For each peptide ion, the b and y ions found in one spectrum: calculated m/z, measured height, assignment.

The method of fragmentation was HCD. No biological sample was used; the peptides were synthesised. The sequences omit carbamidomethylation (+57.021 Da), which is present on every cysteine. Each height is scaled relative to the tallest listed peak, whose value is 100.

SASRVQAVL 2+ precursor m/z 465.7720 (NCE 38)
BEGIN PEAKS
[799.442, 13] "b8"
[772.468, 24] "y7"
[700.374, 100] "b7"
[685.436, 1] "y6"
[629.337, 58] "b6"
[501.278, 13] "b5"
[402.210, 15] "b4"
[350.690, 3] "b7^2"
[315.172, 10] "b6^2"
[246.108, 1] "b3"
[231.170, 9] "y2"
[201.608, 1] "b4^2"
[159.076, 16] "b2"
[132.102, 31] "y1"
END PEAKS

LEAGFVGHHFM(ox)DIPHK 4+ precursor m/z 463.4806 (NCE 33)
BEGIN PEAKS
[1040.498, 11] "y8"
[903.439, 10] "y7"
[804.891, 3] "y14^2"
[769.372, 28] "y13^2"
[756.371, 8] "y6"
[740.861, 11] "y12^2"
[679.303, 4] "b12^2"
[667.327, 50] "y11^2"
[617.793, 81] "y10^2"
[589.282, 17] "y9^2"
[568.937, 2] "b15^3"
[548.272, 4] "b10^2"
[536.930, 16] "y14^3"
[520.753, 26] "y8^2"
[518.261, 7] "b5"
[513.250, 20] "y13^3"
[494.309, 23] "y4"
[494.243, 12] "y12^3"
[452.223, 8] "y7^2"
[445.221, 14] "y11^3"
[412.198, 2] "y10^3"
[381.224, 100] "y3"
[378.689, 4] "y6^2"
[371.193, 7] "b4"
[314.171, 4] "b3"
[284.172, 28] "y2"
[247.658, 2] "y4^2"
[243.134, 64] "b2"
[191.116, 6] "y3^2"
[147.113, 39] "y1"
END PEAKS

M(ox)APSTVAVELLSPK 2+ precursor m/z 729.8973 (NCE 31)
BEGIN PEAKS
[1311.752, 5] "y13"
[1240.715, 100] "y12"
[1143.662, 28] "y11"
[1056.630, 25] "y10"
[1015.513, 1] "b10"
[955.582, 27] "y9"
[856.514, 60] "y8"
[785.477, 22] "y7"
[686.408, 18] "y6"
[656.380, 1] "y13^2"
[620.861, 56] "y12^2"
[603.281, 2] "b6"
[557.366, 8] "y5"
[444.282, 5] "y4"
[403.165, 3] "b4"
[331.198, 24] "y3"
[316.133, 5] "b3"
[244.166, 20] "y2"
[219.080, 41] "b2"
[147.113, 3] "y1"
END PEAKS

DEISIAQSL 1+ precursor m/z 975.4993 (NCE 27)
BEGIN PEAKS
[844.405, 21] "b8"
[757.373, 10] "b7"
[731.430, 3] "y7"
[629.314, 56] "b6"
[618.346, 12] "y6"
[558.277, 27] "b5"
[531.314, 15] "y5"
[445.193, 100] "b4"
[418.230, 24] "y4"
[358.161, 76] "b3"
[347.193, 32] "y3"
[245.077, 80] "b2"
[219.134, 7] "y2"
[132.102, 7] "y1"
END PEAKS

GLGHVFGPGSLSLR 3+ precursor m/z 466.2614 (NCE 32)
BEGIN PEAKS
[1032.584, 3] "y10"
[933.515, 7] "y9"
[909.458, 7] "b10"
[822.426, 7] "b9"
[786.447, 9] "y8"
[729.425, 10] "y7"
[668.352, 58] "b7"
[632.373, 100] "y6"
[613.836, 3] "y12^2"
[611.330, 15] "b6"
[575.351, 47] "y5"
[488.319, 37] "y4"
[464.262, 16] "b5"
[455.233, 4] "b10^2"
[411.716, 3] "b9^2"
[393.727, 3] "y8^2"
[383.206, 4] "b8^2"
[375.235, 83] "y3"
[365.216, 41] "y7^2"
[334.679, 2] "b7^2"
[288.203, 10] "y2"
[244.663, 2] "y4^2"
[228.134, 2] "b3"
[175.119, 22] "y1"
[171.113, 6] "b2"
END PEAKS

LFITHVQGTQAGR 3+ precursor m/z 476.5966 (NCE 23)
BEGIN PEAKS
[816.432, 2] "y8"
[717.364, 4] "y7"
[657.849, 27] "y12^2"
[589.305, 5] "y6"
[584.315, 62] "y11^2"
[532.284, 2] "y5"
[527.773, 14] "y10^2"
[477.249, 100] "y9^2"
[431.236, 3] "y4"
[420.242, 1] "b7^2"
[408.720, 1] "y8^2"
[303.178, 2] "y3"
[261.160, 13] "b2"
[175.119, 2] "y1"
END PEAKS